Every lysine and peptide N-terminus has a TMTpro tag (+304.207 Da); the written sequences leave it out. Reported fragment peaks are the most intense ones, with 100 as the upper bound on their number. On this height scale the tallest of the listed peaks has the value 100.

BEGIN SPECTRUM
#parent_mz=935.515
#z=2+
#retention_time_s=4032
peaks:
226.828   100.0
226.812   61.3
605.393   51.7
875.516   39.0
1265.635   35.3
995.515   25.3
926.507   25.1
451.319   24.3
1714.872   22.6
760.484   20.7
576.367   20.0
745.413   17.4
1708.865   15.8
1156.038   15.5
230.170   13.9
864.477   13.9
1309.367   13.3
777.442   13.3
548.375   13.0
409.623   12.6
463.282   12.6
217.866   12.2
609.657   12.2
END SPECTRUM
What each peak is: y1 +K 451.319, y2 +P 548.375, y3 +G 605.393, y5 +GD 777.442, y6 +S 864.477, y7 +M 995.515, b2 +GT 463.282, b3 +L 576.367, b5 +AL 760.484, b6 +D 875.516, b10 1265.635, parent-18^2 926.507
Sequence: GTLALDMSGDGPK (0.99)
Modified residues: only the fixed ones
Elemental formula: C68[13C]14H138N16[15N]4O26S
Matched intensity: 50%
Cleavages seen: 9 of 12
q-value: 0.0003
From protein: Uncharacterized protein (Bd1894, Q6MLW0)
Location: 12-24
Organism: Bdellovibrio bacteriovorus
Observed mass: 1869.015 Da
Order taken from the database: G1-T2, A4-L5, G9-D10

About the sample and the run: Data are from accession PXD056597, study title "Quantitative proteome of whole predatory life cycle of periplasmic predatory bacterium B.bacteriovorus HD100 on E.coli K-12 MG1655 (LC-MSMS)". Sample: Bdellovibrio bacteriovorus HD100. Recorded for this sample: strain: HD100 and K-12 MG1655; material: cell pellet; genotype: wild type; medium: Ca/HEPES buffer. Digestion: trypsin. Mass spectrometer used: Orbitrap Fusion Lumos.